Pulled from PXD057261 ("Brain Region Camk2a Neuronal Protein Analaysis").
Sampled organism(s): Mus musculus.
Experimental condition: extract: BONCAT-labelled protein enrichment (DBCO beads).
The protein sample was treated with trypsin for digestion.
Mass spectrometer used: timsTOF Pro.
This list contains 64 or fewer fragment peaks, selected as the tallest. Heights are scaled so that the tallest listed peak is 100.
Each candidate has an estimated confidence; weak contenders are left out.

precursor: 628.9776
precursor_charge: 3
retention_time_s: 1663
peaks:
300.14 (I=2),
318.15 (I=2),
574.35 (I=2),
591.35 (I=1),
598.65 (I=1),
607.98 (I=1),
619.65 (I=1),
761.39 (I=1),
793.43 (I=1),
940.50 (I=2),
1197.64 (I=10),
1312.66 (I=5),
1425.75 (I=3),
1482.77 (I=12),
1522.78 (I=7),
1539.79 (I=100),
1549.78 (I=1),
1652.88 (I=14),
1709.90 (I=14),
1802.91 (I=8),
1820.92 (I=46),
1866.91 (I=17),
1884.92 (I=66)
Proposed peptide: [Formyl]-M[Oxidation]GIGGLDKEFSDIFRR
Reliability: more likely than not
Other contenders: none close
Peak assignments: 318.15 (a3) | 574.35 (y4-NH3) | 761.39 (y13-H2O++) | 793.43 (y6) | 940.50 (y7) | 1197.64 (y9) | 1312.66 (y10) | 1425.75 (y11) | 1482.77 (y12) | 1522.78 (y13-NH3) | 1539.79 (y13) | 1652.88 (y14) | 1709.90 (y15) | 1884.92 (precursor)